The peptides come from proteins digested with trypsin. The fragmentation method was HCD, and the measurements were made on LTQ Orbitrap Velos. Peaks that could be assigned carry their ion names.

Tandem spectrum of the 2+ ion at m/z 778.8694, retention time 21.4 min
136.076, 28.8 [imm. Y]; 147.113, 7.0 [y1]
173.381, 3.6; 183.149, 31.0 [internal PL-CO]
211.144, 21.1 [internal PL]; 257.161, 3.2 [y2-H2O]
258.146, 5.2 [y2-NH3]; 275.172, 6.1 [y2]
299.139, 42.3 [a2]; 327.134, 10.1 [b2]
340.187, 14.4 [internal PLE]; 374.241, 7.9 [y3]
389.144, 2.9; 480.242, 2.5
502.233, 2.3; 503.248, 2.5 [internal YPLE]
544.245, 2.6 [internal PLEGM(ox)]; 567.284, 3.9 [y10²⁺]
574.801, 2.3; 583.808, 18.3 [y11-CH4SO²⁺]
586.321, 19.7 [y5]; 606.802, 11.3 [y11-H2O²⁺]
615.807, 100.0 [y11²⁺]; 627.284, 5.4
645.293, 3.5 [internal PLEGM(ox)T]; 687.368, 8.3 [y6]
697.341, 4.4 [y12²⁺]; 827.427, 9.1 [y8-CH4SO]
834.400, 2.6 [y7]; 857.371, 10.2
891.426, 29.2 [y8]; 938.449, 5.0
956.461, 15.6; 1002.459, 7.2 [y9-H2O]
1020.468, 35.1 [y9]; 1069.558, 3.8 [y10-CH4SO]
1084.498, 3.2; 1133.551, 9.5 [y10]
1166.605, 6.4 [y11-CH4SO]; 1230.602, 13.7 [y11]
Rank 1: YYPLEGM(ox)TPDVQK
Match probability: 99%
Calculated monoisotopic mass: 1555.7228 Da
Share of listed intensity explained: 90%
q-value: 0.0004
Neutral mass: 1555.724 Da